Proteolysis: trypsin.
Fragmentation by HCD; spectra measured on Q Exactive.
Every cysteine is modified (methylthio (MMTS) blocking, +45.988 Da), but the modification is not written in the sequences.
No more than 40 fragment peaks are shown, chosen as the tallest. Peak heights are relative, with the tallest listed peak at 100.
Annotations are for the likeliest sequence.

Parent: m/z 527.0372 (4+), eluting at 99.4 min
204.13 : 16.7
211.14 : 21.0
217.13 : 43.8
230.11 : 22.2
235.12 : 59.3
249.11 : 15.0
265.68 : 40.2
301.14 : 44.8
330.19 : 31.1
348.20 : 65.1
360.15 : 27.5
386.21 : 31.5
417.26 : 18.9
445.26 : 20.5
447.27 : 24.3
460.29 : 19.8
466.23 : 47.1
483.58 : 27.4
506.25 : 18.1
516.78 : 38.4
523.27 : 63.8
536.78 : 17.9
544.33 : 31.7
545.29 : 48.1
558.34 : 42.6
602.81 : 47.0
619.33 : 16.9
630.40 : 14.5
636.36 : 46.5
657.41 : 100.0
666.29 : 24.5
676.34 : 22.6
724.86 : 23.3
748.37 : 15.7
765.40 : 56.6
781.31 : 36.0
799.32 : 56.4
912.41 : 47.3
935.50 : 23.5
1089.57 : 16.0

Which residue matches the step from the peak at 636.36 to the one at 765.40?
With a residue mass of 129.04, glutamate (E) matches the gap of 129.04.

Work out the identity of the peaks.
  230.11 y(2) +PN
  386.21 y(3) +R
  523.27 y(4) +H
  636.36 y(5) +L
  765.40 y(6) +E
  935.50 y(8) +GL
  516.78 y(9)^2 +P
  1089.57 y(10) +G
  545.29 y(10)^2
  602.81 y(11)^2 +D
  676.34 y(12)^2 +F
  724.86 y(13)^2 +P
  483.58 y(13)^3
  211.14 b(2) +IP
  348.20 b(3) +H
  445.26 b(4) +P
  558.34 b(5) +L
  657.41 b(6) +V
  506.25 y(4)-NH3
  619.33 y(5)-NH3
  748.37 y(6)-NH3
  536.78 y(10)-NH3^2
  330.19 b(3)-H2O
  417.26 a(4)
  235.12 internal PH
  360.15 internal PFD
  447.27 internal HPLV
  544.33 internal PHPLV

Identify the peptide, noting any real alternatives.
IPHPLVPFDGPGLELHRPN (firm, 99%)